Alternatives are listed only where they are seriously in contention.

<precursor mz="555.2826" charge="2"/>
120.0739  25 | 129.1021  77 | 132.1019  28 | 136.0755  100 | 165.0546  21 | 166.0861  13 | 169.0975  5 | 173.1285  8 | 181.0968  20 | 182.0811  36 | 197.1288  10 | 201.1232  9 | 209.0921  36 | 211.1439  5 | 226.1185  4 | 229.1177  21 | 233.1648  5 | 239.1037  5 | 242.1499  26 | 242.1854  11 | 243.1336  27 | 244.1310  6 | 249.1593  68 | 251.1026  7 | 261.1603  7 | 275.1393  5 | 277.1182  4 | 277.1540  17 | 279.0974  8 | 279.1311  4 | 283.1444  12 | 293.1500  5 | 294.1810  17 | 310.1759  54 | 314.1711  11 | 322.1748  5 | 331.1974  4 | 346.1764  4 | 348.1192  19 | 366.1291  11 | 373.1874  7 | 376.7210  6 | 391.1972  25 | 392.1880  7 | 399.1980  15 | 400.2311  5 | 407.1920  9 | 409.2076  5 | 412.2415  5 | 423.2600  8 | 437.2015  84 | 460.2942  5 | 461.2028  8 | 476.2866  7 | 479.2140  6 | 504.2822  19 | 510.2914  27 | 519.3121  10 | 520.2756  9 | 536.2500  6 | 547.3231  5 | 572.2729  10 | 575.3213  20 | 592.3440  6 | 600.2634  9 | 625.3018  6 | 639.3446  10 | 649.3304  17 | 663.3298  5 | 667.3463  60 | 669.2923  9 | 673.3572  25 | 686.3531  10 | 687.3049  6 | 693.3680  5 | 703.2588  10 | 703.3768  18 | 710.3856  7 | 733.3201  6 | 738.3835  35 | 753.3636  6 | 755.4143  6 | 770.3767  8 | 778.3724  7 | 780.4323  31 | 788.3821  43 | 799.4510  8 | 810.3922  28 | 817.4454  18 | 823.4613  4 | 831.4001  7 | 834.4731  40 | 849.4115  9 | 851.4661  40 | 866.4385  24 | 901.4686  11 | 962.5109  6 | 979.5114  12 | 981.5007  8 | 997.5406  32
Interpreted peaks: {"Y immonium": 136.0755, "a2": 181.0968, "y1": 182.0811, "b2": 209.0921, "y2-NH3": 293.1500, "a3": 294.1810, "y2": 310.1759, "b3": 322.1748, "DYS-H2O internal": 348.1192, "DYS internal": 366.1291, "a4": 409.2076, "y3": 423.2600, "b4": 437.2015, "IDYS internal": 479.2140, "y4": 510.2914, "a5": 572.2729, "b5": 600.2634, "b6-H2O": 669.2923, "y5": 673.3572, "b6": 687.3049, "y6-H2O": 770.3767, "y6": 788.3821, "y7": 901.4686, "y8-NH3": 981.5007}
Best candidate: (pyro)-QPIDYSLKY
Confidence: confident
Modifications: cyclisation to pyroglutamate on the N-terminus
Chemical formula: C53H76N10O16
Mass error: +5.9 ppm
Share of listed intensity explained: 34%
Bond coverage: 7 of 8
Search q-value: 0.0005
Order not fixed by the main ion series: Q1-P2
Likely also present: IYDKFIAQL (2+), giving y1 132.1019, b2 277.1540, y3 331.1974, b4 520.2756, b5 667.3463, b6 780.4323, y7 834.4731, b7 851.4661, y8 997.5406

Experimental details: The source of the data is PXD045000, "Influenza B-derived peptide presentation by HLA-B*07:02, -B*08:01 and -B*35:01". Material from Homo sapiens was analysed. Sample details: strain: C1R.B*35:01; material: B-lymphoblastoid cells; genotype: transfected with HLA-B*35:01; treatment: uninfected; extract: HLA class I peptides immunopurified with W6/32 antibody; fraction: pool 7. The peptides were not produced by a protease digestion step. Source instrument: Q Exactive.